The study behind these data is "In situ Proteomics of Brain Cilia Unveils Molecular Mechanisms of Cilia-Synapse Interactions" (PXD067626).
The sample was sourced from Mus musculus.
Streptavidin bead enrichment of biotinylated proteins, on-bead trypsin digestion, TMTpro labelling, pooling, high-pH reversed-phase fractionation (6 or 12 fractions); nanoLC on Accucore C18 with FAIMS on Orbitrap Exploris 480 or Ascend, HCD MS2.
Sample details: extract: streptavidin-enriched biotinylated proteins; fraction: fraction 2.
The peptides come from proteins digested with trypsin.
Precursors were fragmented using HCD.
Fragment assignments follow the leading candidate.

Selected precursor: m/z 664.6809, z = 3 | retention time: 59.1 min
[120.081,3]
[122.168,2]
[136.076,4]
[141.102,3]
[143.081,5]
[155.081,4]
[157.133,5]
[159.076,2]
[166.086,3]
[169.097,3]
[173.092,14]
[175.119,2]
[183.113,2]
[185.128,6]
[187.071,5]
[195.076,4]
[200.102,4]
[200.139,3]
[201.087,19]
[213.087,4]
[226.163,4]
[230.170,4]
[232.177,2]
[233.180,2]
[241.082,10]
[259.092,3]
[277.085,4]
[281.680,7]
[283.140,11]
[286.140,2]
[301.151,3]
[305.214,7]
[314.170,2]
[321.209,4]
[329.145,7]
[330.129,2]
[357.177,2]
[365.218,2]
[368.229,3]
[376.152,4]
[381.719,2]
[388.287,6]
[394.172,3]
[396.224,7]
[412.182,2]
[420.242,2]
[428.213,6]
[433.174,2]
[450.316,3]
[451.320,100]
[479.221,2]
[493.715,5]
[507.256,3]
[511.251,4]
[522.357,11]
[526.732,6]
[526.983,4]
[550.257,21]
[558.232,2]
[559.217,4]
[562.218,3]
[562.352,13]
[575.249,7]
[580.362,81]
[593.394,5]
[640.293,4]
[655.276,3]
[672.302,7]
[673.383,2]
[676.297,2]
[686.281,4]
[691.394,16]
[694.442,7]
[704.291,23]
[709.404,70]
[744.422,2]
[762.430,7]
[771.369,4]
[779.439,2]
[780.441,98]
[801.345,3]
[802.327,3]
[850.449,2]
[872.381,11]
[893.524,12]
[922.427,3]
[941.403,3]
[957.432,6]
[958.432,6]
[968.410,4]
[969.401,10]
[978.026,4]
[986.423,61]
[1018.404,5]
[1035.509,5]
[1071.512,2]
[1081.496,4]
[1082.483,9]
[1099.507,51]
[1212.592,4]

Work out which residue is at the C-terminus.
K (lysine).

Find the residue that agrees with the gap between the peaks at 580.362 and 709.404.
The gap comes to 129.042. The residue that fits is glutamate (E), residue mass 129.043.

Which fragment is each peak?
451.320 is y1, 226.163 is y1 2+, 580.362 is y2, 709.404 is y3, 780.441 is y4, 893.524 is y5, 143.081 is b2, 200.102 is b3, 329.145 is b4, 428.213 is b5, 575.249 is b6, 704.291 is b7, 801.345 is b8, 872.381 is b9, 986.423 is b10, 1099.507 is b11, 1212.592 is b12, 562.352 is y2-H2O, 281.680 is y2-H2O 2+, 691.394 is y3-H2O, 762.430 is y4-H2O, 381.719 is y4-H2O 2+, 511.251 is b6-CH4SO, 640.293 is b7-CH4SO, 686.281 is b7-H2O, 922.427 is b10-CH4SO, 968.410 is b10-H2O, 969.401 is b10-NH3, 1035.509 is b11-CH4SO, 1081.496 is b11-H2O, 1082.483 is b11-NH3, 301.151 is a4, 676.297 is a7, 958.432 is a10, 1071.512 is a11, 141.102 is internal PA-CO, 157.133 is internal LA-CO, 159.076 is internal GE-CO, 169.097 is internal PA, 173.092 is internal AE-CO, 185.128 is internal LA, 187.071 is internal GE, 201.087 is internal AE, 241.082 is internal EE-H2O, 259.092 is internal EE, 277.085 is internal M(+15.99)E, 283.140 is internal PAN, 286.140 is internal GEV, 314.170 is internal LAE, 330.129 is internal AEE, 357.177 is internal AGEV, 376.152 is internal EVM(+15.99), 396.224 is internal PANL, 412.182 is internal EPAN, 433.174 is internal GEVM(+15.99), 305.214 is whole tag

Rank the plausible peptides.
AAGEVM(+15.99)EPANLLAEEK(+304.21)
Conf.: secure
Not ruled out: n/a

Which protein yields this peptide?
V-type proton ATPase subunit D (Atp6v1d, P57746), residues 225 to 240.

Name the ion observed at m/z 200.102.
The peak at m/z 200.102 is assigned to b3, which represents the first 3 residues (AAG), charge 1+.